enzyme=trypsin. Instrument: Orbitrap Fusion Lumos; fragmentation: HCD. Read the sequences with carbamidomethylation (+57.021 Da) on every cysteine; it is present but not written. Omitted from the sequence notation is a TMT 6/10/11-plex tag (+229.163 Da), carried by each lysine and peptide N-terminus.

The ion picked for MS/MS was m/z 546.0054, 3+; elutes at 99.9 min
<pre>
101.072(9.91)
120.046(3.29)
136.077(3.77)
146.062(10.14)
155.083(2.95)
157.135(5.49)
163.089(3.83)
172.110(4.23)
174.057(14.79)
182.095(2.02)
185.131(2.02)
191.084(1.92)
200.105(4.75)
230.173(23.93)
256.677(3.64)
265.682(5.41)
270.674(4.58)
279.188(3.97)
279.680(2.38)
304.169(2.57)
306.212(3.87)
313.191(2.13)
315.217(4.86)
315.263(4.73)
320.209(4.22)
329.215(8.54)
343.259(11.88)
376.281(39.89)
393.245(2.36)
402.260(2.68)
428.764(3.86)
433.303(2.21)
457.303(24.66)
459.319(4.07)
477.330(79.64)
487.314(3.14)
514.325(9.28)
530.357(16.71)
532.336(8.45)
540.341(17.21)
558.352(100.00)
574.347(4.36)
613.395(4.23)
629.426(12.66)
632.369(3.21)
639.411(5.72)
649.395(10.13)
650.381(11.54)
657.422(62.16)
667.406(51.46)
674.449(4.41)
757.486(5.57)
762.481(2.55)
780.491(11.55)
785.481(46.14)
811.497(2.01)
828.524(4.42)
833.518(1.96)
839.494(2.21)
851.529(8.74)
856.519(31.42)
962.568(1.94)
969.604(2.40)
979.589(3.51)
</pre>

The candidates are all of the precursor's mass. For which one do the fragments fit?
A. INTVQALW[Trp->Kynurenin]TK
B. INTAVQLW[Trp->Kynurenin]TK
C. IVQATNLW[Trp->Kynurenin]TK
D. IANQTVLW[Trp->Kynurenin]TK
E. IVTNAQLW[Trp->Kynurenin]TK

The answer is A, INTVQALW[Trp->Kynurenin]TK.

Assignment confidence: high
Labelled peaks: 376.281 [y(1)]; 477.330 [y(2)]; 667.406 [y(3)]; 780.491 [y(4)]; 851.529 [y(5)]; 979.589 [y(6)]; 343.259 [b(1)]; 457.303 [b(2)]; 558.352 [b(3)]; 657.422 [b(4)]; 785.481 [b(5)]; 856.519 [b(6)]; 969.604 [b(7)]; 459.319 [y(2)-H2O]; 649.395 [y(3)-H2O]; 650.381 [y(3)-NH3]; 762.481 [y(4)-H2O]; 833.518 [y(5)-H2O]; 962.568 [y(6)-NH3]; 540.341 [b(3)-H2O]; 639.411 [b(4)-H2O]; 839.494 [b(6)-NH3]; 315.263 [a(1)]; 530.357 [a(3)]; 629.426 [a(4)]; 757.486 [a(5)]; 828.524 [a(6)]; 157.135 [int. AL-CO]; 172.110 [int. QA-CO]; 185.131 [int. AL]; 200.105 [int. QA]; 304.169 [int. LW[Trp->Kynurenin]]; 313.191 [int. QAL]; 101.072 [imm. Q]; 230.173 [tag ion]